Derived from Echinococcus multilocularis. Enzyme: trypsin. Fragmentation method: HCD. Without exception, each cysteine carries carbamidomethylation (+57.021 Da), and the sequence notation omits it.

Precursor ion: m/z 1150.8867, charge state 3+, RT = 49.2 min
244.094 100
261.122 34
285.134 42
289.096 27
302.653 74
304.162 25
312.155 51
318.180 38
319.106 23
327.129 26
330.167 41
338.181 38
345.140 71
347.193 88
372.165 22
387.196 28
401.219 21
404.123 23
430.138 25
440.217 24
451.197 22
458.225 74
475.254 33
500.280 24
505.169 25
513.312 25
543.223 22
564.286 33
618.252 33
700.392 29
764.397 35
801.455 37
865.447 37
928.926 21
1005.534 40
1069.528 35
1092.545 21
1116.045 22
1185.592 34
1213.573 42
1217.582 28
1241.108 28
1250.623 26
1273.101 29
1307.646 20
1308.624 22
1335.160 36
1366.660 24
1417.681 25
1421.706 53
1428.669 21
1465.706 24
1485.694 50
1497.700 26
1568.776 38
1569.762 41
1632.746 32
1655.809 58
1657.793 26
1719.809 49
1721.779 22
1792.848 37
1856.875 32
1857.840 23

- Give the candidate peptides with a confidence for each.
  * LTDQCTGLQGFLLFHSFGGGTGSGFTSLLM(ox)ER	99%

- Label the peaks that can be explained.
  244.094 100 unassigned
261.122 34 unassigned
285.134 42 unassigned
289.096 27 unassigned
302.653 74 unassigned
304.162 25 y2
312.155 51 b3-18
318.180 38 internal GFL
319.106 23 internal CTG
327.129 26 internal TDQ-18
330.167 41 b3
338.181 38 unassigned
345.140 71 internal TDQ
347.193 88 unassigned
372.165 22 internal FHS
387.196 28 y3-64
401.219 21 unassigned
404.123 23 internal DQC
430.138 25 unassigned
440.217 24 b4-18
451.197 22 y3
458.225 74 b4
475.254 33 unassigned
500.280 24 y4-64
505.169 25 internal TDQC
513.312 25 unassigned
543.223 22 unassigned
564.286 33 y4
618.252 33 b5
700.392 29 unassigned
764.397 35 y6
801.455 37 unassigned
865.447 37 y7
928.926 21 y18^2
1005.534 40 y9-64
1069.528 35 y9
1092.545 21 unassigned
1116.045 22 unassigned
1185.592 34 y23-64^2
1213.573 42 y11
1217.582 28 y23^2
1241.108 28 unassigned
1250.623 26 unassigned
1273.101 29 y24-17^2
1307.646 20 unassigned
1308.624 22 unassigned
1335.160 36 unassigned
1366.660 24 y26^2
1417.681 25 unassigned
1421.706 53 y15-64
1428.669 21 y14
1465.706 24 unassigned
1485.694 50 y15
1497.700 26 unassigned
1568.776 38 y16-64
1569.762 41 unassigned
1632.746 32 y16
1655.809 58 y17-64
1657.793 26 unassigned
1719.809 49 y17
1721.779 22 unassigned
1792.848 37 y18-64
1856.875 32 y18
1857.840 23 unassigned

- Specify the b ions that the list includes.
  b3, b4 and b5.

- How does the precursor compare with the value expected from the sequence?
  The calculated m/z equals 1150.8867; accordingly, the error equals 0.0 ppm.

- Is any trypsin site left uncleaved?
  No.

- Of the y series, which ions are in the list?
  y2, y3, y4, y6, y7, y9, y11, y14, y15, y16, y17, y18, y23 and y26.